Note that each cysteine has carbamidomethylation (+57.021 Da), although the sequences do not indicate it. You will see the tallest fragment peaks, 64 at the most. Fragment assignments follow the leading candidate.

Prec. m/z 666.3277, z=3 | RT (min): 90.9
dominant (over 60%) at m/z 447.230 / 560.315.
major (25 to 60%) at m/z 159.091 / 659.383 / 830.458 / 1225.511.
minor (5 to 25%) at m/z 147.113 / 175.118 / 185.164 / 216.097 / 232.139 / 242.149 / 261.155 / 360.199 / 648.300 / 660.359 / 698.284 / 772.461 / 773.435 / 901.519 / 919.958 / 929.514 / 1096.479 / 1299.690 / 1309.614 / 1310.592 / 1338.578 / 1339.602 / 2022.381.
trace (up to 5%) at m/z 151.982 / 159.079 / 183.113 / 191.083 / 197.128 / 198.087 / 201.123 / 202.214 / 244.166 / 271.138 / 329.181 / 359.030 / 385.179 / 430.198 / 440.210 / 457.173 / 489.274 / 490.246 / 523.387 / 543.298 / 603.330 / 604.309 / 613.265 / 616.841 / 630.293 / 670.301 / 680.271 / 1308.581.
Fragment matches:
175.12 y1 +R
232.14 y2 +G
360.20 y3 +Q
447.23 y4 +S
560.32 y5 +L
659.38 y6 +V
772.46 y7 +L
901.52 y8 +E
1299.69 y12
919.96 y16²⁺
159.08 b2 +GT
698.28 b6
1096.48 b10
1225.51 b11 +E
613.27 b11²⁺
1338.58 b12 +L
430.20 y4-NH3
543.30 y5-NH3
680.27 b6-H2O
1310.59 a12
183.11 LS-H2O internal
198.09 SQ-H2O internal
201.12 LS internal
216.10 SQ internal
329.18 LSQ internal
159.09 imm W
Call: GTWESHPETAELVLSQGR
Confidence in the match: high, 99%
Other possibilities: none close
Calculated monoisotopic mass: 1995.9650 Da; Mass error: -1.9 ppm; Cleavages seen: 10 of 17; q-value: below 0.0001; Taxon: Mus musculus

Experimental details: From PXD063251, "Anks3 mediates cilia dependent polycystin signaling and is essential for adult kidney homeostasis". Sample: Mus musculus. The sample: strain: Pkd1 flox/flox; Pax8rtTA; TetOCre; material: primary kidney cell culture; extract: anti-Anks3 immunoprecipitate, 75 kDa gel band. Proteins were digested with trypsin. Instrument of acquisition: Q Exactive Plus.